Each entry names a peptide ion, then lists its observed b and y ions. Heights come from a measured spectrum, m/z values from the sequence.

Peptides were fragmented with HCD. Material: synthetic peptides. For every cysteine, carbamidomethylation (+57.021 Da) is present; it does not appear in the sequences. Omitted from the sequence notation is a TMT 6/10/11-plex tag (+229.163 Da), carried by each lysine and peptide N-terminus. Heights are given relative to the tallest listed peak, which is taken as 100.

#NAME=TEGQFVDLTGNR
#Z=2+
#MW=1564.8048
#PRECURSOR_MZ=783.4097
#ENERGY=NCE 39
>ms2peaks
175.119	36 y1
331.218	32 b1
346.183	8 y3
447.231	11 y4
460.260	28 b2
517.282	8 b3
560.315	100 y5
645.341	41 b4
675.342	11 y6
792.409	35 b5
891.477	19 b6
921.479	10 y8
1006.504	62 b7
1106.559	25 y10
1119.588	8 b8
1235.601	13 y11

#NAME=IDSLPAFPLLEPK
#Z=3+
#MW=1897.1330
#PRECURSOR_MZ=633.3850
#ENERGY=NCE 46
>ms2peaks
237.168	5 y2++
343.254	10 b1
376.276	32 y1
458.281	36 b2
473.328	100 y2
545.313	51 b3
602.371	8 y3
658.397	69 b4
715.455	9 y4
755.450	17 b5
826.487	40 b6
828.539	3 y5
925.592	2 y6
973.556	13 b7

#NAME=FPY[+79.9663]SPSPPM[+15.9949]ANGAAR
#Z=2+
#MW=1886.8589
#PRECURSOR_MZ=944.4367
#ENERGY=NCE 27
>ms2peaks
175.119	6 y1
246.156	2 y2
374.215	3 y4
377.239	100 b1
488.258	3 y5
559.295	3 y6
717.321	3 b3
756.321	12 y14++
804.353	7 b4
900.436	26 y9
988.438	17 b6
1084.520	6 y11
1085.491	3 b7
1171.552	2 y12
1329.579	1 b9
1511.635	37 y14
1713.755	2 b14

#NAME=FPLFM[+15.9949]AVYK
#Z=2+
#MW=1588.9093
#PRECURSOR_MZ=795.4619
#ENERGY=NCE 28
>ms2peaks
376.276	23 y1
377.239	100 b1
474.291	3 b2
539.339	22 y2
587.375	13 b3
607.346	44 y8++
638.407	8 y3
709.445	9 y4
734.444	10 b4
856.480	7 y5
952.516	4 b6
1003.548	8 y6
1051.585	6 b7
1213.685	43 y8

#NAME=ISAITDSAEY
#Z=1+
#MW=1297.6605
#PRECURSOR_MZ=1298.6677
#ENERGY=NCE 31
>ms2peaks
343.254	31 b1
430.286	26 b2
501.323	72 b3
614.407	65 b4
715.455	23 b5
830.482	100 b6
917.514	42 b7
988.551	27 b8
1117.594	42 b9

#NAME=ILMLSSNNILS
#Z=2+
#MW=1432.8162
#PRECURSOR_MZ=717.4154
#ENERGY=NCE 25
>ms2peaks
219.134	34 y2
332.218	5 y3
343.254	8 b1
587.379	16 b3
700.463	58 b4
787.495	32 b5
874.527	16 b6
988.570	18 b7
1102.613	100 b8
1215.697	39 b9

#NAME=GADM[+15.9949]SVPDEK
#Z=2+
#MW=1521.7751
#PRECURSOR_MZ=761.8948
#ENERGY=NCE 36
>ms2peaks
287.192	6 b1
358.229	10 b2
376.276	23 y1
473.256	73 b3
505.318	71 y2
620.291	3 b4
707.323	11 b5
717.398	100 y4
806.392	20 b6
816.466	13 y5
903.498	12 y6
1018.471	9 b8
1050.534	7 y7
1147.514	3 b9
1165.561	1 y8